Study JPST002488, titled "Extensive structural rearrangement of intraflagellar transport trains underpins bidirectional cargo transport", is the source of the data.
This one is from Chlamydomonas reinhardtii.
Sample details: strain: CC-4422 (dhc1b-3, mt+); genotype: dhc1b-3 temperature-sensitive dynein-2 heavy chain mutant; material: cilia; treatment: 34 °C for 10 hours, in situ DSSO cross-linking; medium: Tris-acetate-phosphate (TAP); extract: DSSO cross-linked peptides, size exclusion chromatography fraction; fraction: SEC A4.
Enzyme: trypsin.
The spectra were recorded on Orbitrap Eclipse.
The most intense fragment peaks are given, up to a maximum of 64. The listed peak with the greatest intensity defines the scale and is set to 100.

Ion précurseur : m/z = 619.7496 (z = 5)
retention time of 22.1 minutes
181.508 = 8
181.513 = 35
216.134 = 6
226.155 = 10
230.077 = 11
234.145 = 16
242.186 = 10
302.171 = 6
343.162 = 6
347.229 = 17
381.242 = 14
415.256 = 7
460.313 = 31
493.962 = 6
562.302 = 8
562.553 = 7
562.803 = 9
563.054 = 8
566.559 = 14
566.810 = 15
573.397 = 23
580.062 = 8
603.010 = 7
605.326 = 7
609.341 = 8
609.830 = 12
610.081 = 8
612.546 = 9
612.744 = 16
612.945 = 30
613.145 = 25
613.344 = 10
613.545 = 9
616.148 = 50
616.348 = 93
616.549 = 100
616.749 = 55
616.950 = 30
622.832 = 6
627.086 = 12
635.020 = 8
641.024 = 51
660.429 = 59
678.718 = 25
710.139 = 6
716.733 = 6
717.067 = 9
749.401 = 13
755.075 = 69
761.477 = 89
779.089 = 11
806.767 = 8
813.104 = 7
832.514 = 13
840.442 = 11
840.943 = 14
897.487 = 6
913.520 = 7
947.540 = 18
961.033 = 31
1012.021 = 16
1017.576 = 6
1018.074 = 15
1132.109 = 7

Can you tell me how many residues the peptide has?
Residue count: 28.

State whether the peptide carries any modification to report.
No, none.

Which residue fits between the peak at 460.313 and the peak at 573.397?
Taking the difference yields 113.084, in agreement with leucine or isoleucine (L/I), residue mass 113.084.

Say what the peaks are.
234.145: y2 +SK, 347.229: y3 +I, 460.313: y4 +L, 573.397: y5 +I, 660.429: y6 +S, 761.477: y7 +T, 381.242: y7(2+), 832.514: y8 +A, 947.540: y9 +D, 242.186: b2 +IK, 913.520: b8, 493.962: b13(3+), 603.010: b16(3+) +PET, 961.033: b17(2+) +N, 641.024: b17(3+), 1017.576: b18(2+) +L, 678.718: b18(3+), 716.733: b19(3+) +N, 1132.109: b20(2+) +D, 755.075: b20(3+), 216.134: y2-H2O, 616.148: p-H2O(5+), 616.348: p-NH3(5+), 226.155: int PK, 230.077: int ND, 302.171: int TSI, 343.162: int LND, 415.256: int TSIL, 616.549: p-NH3(5+) M+1, 616.749: p-NH3(5+) M+2, 616.950: p-NH3(5+) M+3, 717.067: b19(3+) M+1, 1018.074: b18(2+) M+1

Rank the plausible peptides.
{"IKDVMTPKPITVRPETNLNDATSILISK": "99%"}

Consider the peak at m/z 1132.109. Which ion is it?
m/z 1132.109 is due to b20(2+), that is, the first 20 residues (IKDVMTPKPITVRPETNLND), charge 2+.